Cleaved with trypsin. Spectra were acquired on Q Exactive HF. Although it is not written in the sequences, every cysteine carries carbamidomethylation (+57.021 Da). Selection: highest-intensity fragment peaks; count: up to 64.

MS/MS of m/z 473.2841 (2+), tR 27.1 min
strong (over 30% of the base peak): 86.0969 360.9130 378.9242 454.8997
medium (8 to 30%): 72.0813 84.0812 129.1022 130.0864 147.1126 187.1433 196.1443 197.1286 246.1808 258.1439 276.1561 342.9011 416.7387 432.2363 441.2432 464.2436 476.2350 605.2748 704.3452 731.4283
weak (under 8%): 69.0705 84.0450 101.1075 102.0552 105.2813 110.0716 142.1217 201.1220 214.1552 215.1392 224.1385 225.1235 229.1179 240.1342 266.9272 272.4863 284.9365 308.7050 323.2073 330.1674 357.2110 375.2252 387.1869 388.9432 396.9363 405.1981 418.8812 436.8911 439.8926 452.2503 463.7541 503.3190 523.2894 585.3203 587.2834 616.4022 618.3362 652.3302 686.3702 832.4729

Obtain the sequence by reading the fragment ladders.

With a charge of 2+, the precursor at m/z 473.2841 amounts to 944.554 Da as a neutral molecule.

In the y series, reading runs from the C-terminus and begins at water plus a proton (19.018):
y1 147.1126: +128.0948 = K
y2 246.1808: +99.0682 = V
y3 375.2252: +129.0444 = E
y4 503.3190: +128.0938 = K
y5 616.4022: +113.0832 = L/I
y6 731.4283: +115.0261 = D
y7 832.4729: +101.0446 = T
Beyond the last y ion, up to the whole peptide (MH+): 113.09 = L/I

From the N-terminus, the b series, with one proton (1.007) as its origin:
b2 215.1392: +214.1319 = possibly L/I + T
b3 330.1674: +115.0282 = D

For the matched peptide, ITDLKEVK, the calculated mass is 944.554 Da. The steps do not tell L from I, so the letters chosen there are not shown by the ladders.

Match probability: 99%
Fragment assignments: 72.0813 = V immonium, 84.0450 = E-H2O immonium, 84.0812 = K-NH3 immonium, 86.0969 = L/I immonium, 101.1075 = K immonium, 102.0552 = E immonium, 129.1022 = y1-H2O+, 130.0864 = y1-NH3+, 147.1126 = y1+, 187.1433 = a2+, 197.1286 = b2-H2O+, 215.1392 = b2+, 246.1808 = y2+, 308.7050 = y5++, 330.1674 = b3+, 357.2110 = y3-H2O+, 375.2252 = y3+, 416.7387 = y7++, 503.3190 = y4+, 616.4022 = y5+, 731.4283 = y6+, 832.4729 = y7+